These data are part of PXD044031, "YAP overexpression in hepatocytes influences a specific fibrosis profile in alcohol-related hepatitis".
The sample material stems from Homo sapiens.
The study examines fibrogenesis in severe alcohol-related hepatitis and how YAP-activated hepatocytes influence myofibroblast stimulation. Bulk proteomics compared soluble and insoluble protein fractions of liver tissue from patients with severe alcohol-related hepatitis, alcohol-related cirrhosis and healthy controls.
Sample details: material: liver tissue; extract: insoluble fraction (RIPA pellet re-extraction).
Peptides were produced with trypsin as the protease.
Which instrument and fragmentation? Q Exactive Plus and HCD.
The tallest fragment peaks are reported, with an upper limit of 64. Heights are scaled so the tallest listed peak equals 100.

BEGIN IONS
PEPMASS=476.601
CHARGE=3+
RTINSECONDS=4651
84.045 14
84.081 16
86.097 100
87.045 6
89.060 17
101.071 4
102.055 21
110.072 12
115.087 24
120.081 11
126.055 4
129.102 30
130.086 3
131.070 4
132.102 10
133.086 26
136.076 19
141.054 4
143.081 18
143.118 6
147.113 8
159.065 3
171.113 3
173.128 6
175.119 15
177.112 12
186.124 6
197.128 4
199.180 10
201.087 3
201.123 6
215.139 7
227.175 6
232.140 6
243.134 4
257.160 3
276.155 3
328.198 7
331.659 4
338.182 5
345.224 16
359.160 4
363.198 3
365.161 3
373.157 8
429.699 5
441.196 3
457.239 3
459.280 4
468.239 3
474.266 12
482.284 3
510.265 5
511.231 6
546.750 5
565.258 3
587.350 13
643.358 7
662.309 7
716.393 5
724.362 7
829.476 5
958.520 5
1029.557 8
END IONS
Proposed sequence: AAAGKAELELELGR
How sure: 99%
PTMs: none; Molecular formula: C61H106N18O21; Bonds covered: 10 of 13; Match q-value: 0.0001
Peak labels: 84.045: immonium E-H2O; 84.081: immonium K-NH3; 86.097: immonium L/I; 102.055: immonium E; 115.087: a2+; 143.081: b2+; 143.118: internal LG-CO; 171.113: internal LG; 175.119: y1+; 186.124: a3+; 201.087: internal AE; 215.139: internal EL-CO; 232.140: y2+; 243.134: internal EL; 257.160: internal AGK; 328.198: y3-NH3+; 345.224: y3+; 457.239: y4-NH3+; 474.266: y4+; 587.350: y5+; 643.358: y12++; 716.393: y6+; 829.476: y7+; 958.520: y8+; 1029.557: y9+